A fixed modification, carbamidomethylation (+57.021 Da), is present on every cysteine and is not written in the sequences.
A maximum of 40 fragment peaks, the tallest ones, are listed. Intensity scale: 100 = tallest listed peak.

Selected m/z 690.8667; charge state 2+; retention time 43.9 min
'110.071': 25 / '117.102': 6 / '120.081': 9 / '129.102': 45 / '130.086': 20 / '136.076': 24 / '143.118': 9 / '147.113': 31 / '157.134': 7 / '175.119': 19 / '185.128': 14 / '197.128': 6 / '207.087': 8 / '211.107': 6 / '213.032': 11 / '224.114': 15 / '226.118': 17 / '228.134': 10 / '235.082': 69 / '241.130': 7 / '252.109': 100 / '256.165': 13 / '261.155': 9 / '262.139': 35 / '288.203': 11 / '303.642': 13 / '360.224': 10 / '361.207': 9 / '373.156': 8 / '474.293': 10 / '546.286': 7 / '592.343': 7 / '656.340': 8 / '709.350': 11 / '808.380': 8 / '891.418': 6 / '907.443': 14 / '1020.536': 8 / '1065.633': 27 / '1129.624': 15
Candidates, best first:
1. NHPQM[Oxidation]IAVLVDK | very strong
Theoretical neutral mass: 1379.7231 Da | Share of listed intensity explained: 71% | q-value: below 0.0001 | Species: Homo sapiens | Observed mass: 1379.719 Da
Assigned peaks: 110.071 -> imm H; 129.102 -> y1-18; 130.086 -> y1-17; 147.113 -> y1; 157.134 -> IA-28 internal; 185.128 -> IA internal; 224.114 -> a2; 226.118 -> PQ internal; 235.082 -> b2-17; 252.109 -> b2; 262.139 -> y2; 361.207 -> y3; 373.156 -> PQM[Oxidation] internal; 474.293 -> y4; 656.340 -> PQM[Oxidation]IAV internal; 808.380 -> b7; 907.443 -> b8; 1020.536 -> b9; 1065.633 -> y10-64; 1129.624 -> y10
Probably mixed in: VQNM[Oxidation]ALYADVGGK/2 at m/z 691.34, with 228.134 -> b2; 261.155 -> y3; 360.224 -> y4; 546.286 -> y6; 709.350 -> y7

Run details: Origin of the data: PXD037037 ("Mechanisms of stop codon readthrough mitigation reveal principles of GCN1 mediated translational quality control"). Species listed for the study: Caenorhabditis elegans and Homo sapiens. Cleavage enzyme: trypsin. Fragment spectra were generated by HCD and measured on Q Exactive HF.